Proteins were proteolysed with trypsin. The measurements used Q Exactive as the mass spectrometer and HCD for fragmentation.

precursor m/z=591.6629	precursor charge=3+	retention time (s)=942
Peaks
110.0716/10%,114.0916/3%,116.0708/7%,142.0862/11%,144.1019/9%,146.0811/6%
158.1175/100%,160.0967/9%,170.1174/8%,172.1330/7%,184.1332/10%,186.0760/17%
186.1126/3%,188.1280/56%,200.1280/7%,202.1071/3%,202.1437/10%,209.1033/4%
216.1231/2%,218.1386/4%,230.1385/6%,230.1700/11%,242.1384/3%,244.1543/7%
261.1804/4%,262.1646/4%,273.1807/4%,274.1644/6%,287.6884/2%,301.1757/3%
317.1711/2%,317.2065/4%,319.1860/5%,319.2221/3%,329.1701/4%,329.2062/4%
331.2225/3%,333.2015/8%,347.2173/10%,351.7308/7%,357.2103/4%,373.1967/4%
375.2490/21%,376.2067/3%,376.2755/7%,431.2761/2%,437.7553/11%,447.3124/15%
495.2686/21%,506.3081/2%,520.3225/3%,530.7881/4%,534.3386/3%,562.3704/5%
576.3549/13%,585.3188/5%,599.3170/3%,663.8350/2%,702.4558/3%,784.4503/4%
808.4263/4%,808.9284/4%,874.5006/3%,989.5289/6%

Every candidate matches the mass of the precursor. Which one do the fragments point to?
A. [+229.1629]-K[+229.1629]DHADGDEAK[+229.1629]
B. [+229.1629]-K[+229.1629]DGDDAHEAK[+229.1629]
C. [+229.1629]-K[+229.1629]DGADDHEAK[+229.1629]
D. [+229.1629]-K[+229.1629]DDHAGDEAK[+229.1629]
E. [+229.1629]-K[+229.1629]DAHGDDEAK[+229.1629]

The answer is B. Series b and y, matched ions: 7 for A, 14 for B, 9 for C, 7 for D and 7 for E.

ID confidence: confident, 99%
Peak identities: 110.0716 (imm(H)) | 230.1700 (cleaved tag) | 351.7308 (b2++) | 357.2103 (y4++) | 376.2755 (y1) | 437.7553 (b4++) | 447.3124 (y2) | 495.2686 (b5++) | 530.7881 (b6++) | 576.3549 (y3) | 599.3170 (b7++) | 663.8350 (b8++) | 702.4558 (b2) | 784.4503 (y5) | 874.5006 (b4) | 989.5289 (b5)